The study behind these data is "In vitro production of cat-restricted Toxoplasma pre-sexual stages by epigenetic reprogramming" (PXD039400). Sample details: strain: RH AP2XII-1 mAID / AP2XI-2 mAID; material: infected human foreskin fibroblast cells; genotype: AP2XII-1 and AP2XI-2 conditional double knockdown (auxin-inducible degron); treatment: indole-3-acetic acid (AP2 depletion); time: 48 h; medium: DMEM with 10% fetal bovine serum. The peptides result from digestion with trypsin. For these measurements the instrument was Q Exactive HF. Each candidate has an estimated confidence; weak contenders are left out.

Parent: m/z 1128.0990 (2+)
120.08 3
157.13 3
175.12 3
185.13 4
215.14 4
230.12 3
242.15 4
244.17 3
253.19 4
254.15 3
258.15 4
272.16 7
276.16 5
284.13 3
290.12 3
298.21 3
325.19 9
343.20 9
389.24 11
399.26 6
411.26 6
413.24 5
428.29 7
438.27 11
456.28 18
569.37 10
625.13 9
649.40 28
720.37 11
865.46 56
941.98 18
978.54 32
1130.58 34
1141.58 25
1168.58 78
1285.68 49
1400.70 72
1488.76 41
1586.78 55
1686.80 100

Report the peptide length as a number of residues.
Residue count: 21.

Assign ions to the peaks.
276.16 y(2)+, 389.24 y(3)+, 649.40 y(5)+, 865.46 y(7)+, 978.54 y(8)+, 1285.68 y(11)+, 1400.70 y(12)+, 1686.80 y(15)+, 185.13 b(2)+, 298.21 b(3)+, 399.26 b(4)+, 456.28 b(5)+, 569.37 b(6)+, 258.15 y(2)-H2O+, 438.27 b(5)-H2O+, 157.13 a(2)+, 428.29 a(5)+, 215.14 int. IT, 254.15 int. ITG-H2O, 272.16 int. ITG, 120.08 immonium F

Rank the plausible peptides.
ALITGITGQDGSYLSEFLLEK (prob. 99%)

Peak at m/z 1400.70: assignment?
The signal at m/z 1400.70 corresponds to y(12)+, namely the last 12 residues (DGSYLSEFLLEK), charge 1+.

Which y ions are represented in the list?
y2, y3, y5, y7, y8, y11, y12 and y15.

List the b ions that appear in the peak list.
b2, b3, b4, b5 and b6.

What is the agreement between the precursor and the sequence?
The theoretical value, m/z 1128.0939, yields a relative error of +4.5 ppm.